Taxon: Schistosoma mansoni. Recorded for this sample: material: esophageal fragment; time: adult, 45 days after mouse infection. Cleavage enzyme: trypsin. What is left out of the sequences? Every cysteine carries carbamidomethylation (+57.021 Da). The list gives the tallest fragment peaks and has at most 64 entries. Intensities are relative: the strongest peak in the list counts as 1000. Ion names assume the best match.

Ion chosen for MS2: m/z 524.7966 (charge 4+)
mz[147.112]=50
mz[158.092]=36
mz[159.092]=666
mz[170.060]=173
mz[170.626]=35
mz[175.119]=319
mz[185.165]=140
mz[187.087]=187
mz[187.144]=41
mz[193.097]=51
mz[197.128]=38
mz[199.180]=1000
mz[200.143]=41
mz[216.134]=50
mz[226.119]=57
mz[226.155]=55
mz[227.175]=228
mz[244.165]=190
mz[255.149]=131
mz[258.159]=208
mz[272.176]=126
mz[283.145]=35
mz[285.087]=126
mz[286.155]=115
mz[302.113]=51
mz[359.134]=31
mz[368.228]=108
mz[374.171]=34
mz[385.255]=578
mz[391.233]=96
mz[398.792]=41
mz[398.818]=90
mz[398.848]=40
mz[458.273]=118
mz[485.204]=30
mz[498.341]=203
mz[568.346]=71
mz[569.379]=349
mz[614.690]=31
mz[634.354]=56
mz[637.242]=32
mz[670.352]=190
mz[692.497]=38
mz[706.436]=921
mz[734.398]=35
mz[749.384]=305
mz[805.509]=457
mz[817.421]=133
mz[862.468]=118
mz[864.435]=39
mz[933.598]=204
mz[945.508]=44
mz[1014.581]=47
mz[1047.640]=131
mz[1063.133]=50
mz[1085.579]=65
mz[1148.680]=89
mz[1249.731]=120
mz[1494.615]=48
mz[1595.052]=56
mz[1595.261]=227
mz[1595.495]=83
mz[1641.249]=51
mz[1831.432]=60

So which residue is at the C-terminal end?
R, that is, arginine.

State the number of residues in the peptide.
A total of 18 residues.

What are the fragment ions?
175.119 (y1 +R); 385.255 (y3 +PL); 498.341 (y4 +I); 569.379 (y5 +A); 706.436 (y6 +H); 805.509 (y7 +V); 933.598 (y8 +K); 1047.640 (y9 +N); 1148.680 (y10 +T); 1249.731 (y11 +T); 227.175 (b2 +LI); 158.092 (y1-NH3); 368.228 (y3-NH3); 199.180 (a2); 258.159 (int(VW-CO)); 286.155 (int(VW)); 302.113 (int(WD)); 359.134 (int(WDG)); 159.092 (imm W)

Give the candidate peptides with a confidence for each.
LIVWDGYTTNKVHAIPLR
Est. probability: 99%

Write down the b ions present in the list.
b2.

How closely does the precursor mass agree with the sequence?
Calculated m/z 524.7967 implies an error of -0.3 ppm.